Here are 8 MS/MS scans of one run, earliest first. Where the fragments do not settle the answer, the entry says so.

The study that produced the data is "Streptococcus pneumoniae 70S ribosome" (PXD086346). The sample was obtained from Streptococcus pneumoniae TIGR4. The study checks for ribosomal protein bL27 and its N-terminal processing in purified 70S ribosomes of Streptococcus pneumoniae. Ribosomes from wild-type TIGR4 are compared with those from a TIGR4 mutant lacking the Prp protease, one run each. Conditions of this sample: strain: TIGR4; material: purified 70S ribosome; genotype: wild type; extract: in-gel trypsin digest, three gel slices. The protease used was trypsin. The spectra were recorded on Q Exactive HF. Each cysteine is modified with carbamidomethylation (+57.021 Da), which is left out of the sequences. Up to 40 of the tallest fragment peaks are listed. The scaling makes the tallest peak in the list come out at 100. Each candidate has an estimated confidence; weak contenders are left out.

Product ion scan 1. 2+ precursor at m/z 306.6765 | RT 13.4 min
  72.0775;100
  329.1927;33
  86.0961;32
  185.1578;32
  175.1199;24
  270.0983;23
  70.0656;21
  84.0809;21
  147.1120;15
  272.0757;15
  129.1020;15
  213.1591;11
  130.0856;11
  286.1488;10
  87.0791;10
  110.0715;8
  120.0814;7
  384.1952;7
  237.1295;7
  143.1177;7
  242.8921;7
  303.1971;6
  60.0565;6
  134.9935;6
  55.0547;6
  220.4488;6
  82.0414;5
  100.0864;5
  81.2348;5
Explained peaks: none made
Possible sequences: none found
Observed mass: 611.338 Da

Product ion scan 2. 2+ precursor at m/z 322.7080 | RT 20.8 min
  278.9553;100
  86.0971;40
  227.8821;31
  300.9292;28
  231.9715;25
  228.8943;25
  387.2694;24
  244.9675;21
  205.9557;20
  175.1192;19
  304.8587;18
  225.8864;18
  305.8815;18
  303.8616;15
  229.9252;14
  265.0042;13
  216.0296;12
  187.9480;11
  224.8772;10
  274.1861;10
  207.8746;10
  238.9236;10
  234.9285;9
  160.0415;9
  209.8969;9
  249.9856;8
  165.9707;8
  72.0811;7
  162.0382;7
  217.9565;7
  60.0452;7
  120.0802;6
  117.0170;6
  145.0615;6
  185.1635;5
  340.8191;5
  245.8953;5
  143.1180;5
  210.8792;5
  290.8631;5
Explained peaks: none made
Possible sequences: no peptide assigned
Observed mass: 643.401 Da

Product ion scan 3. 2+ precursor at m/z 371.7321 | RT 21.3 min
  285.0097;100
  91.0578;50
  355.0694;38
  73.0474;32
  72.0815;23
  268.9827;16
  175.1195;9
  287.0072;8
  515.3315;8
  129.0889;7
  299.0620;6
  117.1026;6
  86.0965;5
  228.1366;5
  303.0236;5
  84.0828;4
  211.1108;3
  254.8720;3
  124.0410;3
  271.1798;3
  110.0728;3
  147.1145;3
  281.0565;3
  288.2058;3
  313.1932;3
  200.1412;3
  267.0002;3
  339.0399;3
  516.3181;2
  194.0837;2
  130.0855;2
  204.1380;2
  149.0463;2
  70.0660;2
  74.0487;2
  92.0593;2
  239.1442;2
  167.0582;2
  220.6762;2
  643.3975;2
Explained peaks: none made
Possible sequences: not identified
Observed mass: 741.450 Da

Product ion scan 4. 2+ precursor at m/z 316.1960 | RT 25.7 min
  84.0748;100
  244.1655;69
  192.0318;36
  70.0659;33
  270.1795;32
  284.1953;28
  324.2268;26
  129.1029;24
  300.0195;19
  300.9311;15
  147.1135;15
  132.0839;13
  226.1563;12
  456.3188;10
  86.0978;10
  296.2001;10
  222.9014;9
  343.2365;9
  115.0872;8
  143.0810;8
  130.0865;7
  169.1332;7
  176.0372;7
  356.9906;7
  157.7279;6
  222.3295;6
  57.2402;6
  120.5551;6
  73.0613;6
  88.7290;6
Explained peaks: none made
Possible sequences: unassigned
Observed mass: 630.377 Da

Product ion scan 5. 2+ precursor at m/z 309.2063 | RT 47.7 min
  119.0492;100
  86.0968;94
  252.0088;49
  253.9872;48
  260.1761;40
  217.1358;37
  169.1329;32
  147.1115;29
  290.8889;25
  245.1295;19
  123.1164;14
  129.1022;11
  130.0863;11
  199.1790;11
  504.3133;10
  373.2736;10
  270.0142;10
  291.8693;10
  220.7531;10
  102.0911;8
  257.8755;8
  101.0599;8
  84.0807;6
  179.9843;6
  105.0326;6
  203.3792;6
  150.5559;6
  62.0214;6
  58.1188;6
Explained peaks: none made
Possible sequences: no reliable match
Observed mass: 616.398 Da

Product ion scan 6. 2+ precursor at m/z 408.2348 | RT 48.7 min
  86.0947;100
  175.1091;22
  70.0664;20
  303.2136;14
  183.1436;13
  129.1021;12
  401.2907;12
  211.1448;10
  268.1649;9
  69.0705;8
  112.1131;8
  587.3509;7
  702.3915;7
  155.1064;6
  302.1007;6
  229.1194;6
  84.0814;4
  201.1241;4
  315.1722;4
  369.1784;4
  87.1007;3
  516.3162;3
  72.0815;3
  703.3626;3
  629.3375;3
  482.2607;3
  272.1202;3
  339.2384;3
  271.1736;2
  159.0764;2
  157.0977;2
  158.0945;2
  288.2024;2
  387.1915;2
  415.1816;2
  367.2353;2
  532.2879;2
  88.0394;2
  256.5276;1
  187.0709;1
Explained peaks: none made
Possible sequences: no reliable match
Observed mass: 814.455 Da

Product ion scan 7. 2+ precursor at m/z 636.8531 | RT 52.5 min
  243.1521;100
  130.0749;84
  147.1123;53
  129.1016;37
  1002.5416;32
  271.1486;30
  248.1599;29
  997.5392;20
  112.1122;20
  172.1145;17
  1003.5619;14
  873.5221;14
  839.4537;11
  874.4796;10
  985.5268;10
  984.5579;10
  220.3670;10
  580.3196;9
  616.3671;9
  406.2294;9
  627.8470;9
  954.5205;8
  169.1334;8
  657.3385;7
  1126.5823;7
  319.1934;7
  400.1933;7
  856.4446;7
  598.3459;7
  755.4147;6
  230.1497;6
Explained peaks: none made
Possible sequences: unassigned
Observed mass: 1271.692 Da

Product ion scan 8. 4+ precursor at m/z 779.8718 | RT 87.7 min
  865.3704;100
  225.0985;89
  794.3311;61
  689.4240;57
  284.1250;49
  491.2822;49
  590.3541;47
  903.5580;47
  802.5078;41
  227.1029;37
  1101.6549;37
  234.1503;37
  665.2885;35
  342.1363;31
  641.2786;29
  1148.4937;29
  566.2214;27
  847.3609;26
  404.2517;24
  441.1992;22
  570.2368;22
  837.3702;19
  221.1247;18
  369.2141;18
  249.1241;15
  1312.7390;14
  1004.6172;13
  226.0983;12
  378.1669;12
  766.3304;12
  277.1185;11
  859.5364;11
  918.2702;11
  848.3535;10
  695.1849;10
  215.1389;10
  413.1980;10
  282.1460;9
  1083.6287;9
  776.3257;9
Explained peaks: none made
Possible sequences: no peptide assigned
Observed mass: 3115.458 Da